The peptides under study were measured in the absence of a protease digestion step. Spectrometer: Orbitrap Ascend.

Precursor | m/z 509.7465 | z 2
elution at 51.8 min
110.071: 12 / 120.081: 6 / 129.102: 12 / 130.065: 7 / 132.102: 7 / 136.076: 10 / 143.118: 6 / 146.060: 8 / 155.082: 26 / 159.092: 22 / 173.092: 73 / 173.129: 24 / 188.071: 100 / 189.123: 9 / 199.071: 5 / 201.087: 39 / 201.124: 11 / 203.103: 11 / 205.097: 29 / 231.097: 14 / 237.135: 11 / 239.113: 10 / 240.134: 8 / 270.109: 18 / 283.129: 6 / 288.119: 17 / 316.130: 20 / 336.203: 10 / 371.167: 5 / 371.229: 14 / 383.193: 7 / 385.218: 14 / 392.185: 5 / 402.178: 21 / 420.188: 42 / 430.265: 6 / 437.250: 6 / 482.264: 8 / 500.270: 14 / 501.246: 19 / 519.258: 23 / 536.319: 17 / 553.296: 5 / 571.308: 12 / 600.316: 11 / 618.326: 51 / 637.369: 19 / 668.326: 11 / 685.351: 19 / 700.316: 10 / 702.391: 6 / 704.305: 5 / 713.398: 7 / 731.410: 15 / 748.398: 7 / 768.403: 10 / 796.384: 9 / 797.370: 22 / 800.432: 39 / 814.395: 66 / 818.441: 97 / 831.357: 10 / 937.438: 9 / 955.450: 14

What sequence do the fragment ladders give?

The precursor ion at m/z 509.7465 carries charge 2+, so its neutral mass is 1017.478 Da.

Reading the b ions from the N-terminus, with a proton (1.007) as the start:
b? 371.229: +370.222 = residues not identified by this step
b? 500.270: +129.041 = E
b? 571.308: +71.038 = A
b? 685.351: +114.043 = N
b? 814.395: +129.044 = E
Going from the last b ion to the whole peptide (MH+ minus water): 186.08 = W

That gives [370.222]EANEW; these steps do not settle the rest.

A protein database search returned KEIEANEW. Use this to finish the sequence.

370.222: KEI, 370.222 by calculation
Its calculated mass is 1017.477 Da, and the precursor gives 1017.478.

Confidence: 0.99
Fragment annotation:
b7	814.40
y1	205.10
imm. W	159.09
b7-NH3	797.37
y2-H2O	316.13
b6	685.35
b4	500.27
b3	371.23
b5	571.31
b6-NH3	668.33
b7-H2O	796.38
b4-H2O	482.26
b2-H2O	240.13
b5-H2O	553.30
Apparently also in the isolation window: AESIVVHTY [z=2] - b2 201.09, y2 283.13, b3 288.12, y3 420.19, y4 519.26, y5 618.33, y6 731.41, y7 818.44